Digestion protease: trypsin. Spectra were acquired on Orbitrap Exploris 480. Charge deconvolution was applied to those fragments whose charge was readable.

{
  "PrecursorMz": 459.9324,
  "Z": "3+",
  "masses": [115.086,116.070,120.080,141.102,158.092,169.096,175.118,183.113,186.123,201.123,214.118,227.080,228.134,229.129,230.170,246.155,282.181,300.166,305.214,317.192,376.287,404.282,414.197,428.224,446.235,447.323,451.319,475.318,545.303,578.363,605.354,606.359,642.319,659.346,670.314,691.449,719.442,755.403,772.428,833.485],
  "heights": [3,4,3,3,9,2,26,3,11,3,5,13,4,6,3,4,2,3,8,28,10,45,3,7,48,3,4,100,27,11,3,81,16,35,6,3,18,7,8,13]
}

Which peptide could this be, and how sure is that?
* [+304.2071]-VAMLNVEAAR | secure

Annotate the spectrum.
158.092 y1-NH3; 175.118 y1; 186.123 internal NV-CO; 214.118 internal NV; 228.134 internal LN; 229.129 y2-NH3; 246.155 y2; 300.166 y3-NH3; 305.214 tag ion; 317.192 y3; 376.287 a1; 404.282 b1; 414.197 internal NVEA; 428.224 y4-H2O; 446.235 y4; 447.323 a2; 475.318 b2; 545.303 y5; 578.363 a3; 606.359 b3; 642.319 y6-NH3; 659.346 y6; 691.449 a4; 719.442 b4; 755.403 y7-NH3; 772.428 y7; 833.485 b5

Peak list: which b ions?
b1, b2, b3, b4 and b5.

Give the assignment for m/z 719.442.
The ion b4 gives the peak at m/z 719.442; it corresponds to the first 4 residues (VAML), charge 1+.

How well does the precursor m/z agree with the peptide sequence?
The calculated m/z equals 459.9330; accordingly, the error equals -1.2 ppm.